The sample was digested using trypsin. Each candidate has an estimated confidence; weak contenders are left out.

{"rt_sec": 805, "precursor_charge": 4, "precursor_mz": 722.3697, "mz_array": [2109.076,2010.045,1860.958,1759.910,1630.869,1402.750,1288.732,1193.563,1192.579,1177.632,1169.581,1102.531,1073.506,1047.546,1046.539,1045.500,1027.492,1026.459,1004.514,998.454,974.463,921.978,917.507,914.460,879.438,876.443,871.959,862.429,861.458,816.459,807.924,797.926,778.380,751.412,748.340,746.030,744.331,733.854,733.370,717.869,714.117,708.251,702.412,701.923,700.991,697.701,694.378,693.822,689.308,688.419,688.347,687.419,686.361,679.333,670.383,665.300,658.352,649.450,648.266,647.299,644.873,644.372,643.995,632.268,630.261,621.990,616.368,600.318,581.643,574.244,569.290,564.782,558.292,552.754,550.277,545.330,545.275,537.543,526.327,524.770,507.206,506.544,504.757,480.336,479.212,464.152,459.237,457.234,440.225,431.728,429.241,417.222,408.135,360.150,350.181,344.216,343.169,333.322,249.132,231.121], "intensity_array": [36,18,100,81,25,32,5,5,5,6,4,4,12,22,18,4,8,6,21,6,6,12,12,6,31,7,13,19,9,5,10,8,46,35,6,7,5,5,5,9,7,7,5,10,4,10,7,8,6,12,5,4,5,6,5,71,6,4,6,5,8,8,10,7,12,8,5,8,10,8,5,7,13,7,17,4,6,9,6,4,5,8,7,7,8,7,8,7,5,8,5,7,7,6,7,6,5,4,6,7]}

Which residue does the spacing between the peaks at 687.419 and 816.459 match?
Peak-to-peak difference 129.040; matches glutamate (E), residue mass 129.043.

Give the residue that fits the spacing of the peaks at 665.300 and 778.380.
The spacing of 113.080 matches leucine or isoleucine (L/I), whose residue mass is 113.084.

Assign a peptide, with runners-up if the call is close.
GHGALNDLTFTEEVDLKETEAALKER
Reliability: 99%

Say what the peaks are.
545.330: y4, 616.368: y5, 687.419: y6, 344.216: y6^2+, 816.459: y7, 917.507: y8, 1046.539: y9, 644.372: y11^2+, 1402.750: y12, 751.412: y13^2+, 1630.869: y14, 1759.910: y15, 1860.958: y16, 1004.514: y17^2+, 2109.076: y18, 550.277: b6, 665.300: b7, 778.380: b8, 879.438: b9, 440.225: b9^2+, 670.383: y6-17, 871.959: y15-17^2+, 921.978: y16-18^2+, 647.299: b7-18, 648.266: b7-17, 504.757: b10-18^2+, 733.854: b14-18^2+, 1027.492: b19-17^2+, 717.869: p-18^4+, 479.212: TFTE internal, 507.206: FTEE internal, 644.873: y11^2+ isotope, 1047.546: y9 isotope

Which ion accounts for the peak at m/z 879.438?
m/z 879.438 represents b9, namely the first 9 residues (GHGALNDLT), charge 1+.

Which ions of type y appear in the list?
y4, y5, y6, y7, y8, y9, y11, y12, y13, y14, y15, y16, y17 and y18.